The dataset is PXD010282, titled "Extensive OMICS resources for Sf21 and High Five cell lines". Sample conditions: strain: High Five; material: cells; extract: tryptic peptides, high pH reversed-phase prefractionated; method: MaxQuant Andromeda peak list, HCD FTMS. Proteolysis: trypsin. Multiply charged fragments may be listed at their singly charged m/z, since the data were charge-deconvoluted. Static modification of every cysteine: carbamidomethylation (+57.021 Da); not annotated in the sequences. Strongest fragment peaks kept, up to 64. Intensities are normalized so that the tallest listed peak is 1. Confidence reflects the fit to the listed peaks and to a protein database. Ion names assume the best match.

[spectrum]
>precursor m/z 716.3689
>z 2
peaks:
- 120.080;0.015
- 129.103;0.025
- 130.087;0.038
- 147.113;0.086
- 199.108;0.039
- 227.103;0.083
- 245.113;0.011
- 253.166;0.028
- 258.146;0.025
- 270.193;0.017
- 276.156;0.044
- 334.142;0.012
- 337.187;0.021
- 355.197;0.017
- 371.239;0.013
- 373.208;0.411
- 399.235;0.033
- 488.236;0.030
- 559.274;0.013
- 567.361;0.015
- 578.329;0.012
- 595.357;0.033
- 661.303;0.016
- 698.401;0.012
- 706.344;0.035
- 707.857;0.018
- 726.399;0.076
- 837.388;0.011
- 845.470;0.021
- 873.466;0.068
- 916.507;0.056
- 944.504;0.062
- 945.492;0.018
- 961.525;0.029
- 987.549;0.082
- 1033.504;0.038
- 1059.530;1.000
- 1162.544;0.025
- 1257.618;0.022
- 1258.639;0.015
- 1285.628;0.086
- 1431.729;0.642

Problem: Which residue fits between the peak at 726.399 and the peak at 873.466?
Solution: The observed gap, 147.067, agrees with the residue mass of phenylalanine (F), 147.068.

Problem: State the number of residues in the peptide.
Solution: Residue count: 12.

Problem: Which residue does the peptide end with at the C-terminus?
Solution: K (lysine).

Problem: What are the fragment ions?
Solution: 147.113: y1; 276.156: y2; 373.208: y3; 488.236: y4; 559.274: y5; 706.344: y6; 837.388: y7; 1033.504: y9; 1162.544: y10; 270.193: b2; 399.235: b3; 595.357: b5; 726.399: b6; 873.466: b7; 944.504: b8; 1059.530: b9; 1285.628: b11; 129.103: y1-H2O; 130.087: y1-NH3; 258.146: y2-H2O; 355.197: y3-H2O; 253.166: b2-NH3; 578.329: b5-NH3; 371.239: a3; 567.361: a5; 698.401: a6; 845.470: a7; 916.507: a8; 707.857: prec-NH3^2; 1431.729: prec; 199.108: int(EP-CO); 227.103: int(EP); 334.142: int(FAD); 661.303: int(PVMFAD); 120.080: imm(F)

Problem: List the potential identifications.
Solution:
- LREPVMFADPEK - 0.99

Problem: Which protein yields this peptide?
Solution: 28S ribosomal protein S22, mitochondrial (LOC113491756, A0A7E5V8U9, Trichoplusia ni), residues 185 to 196.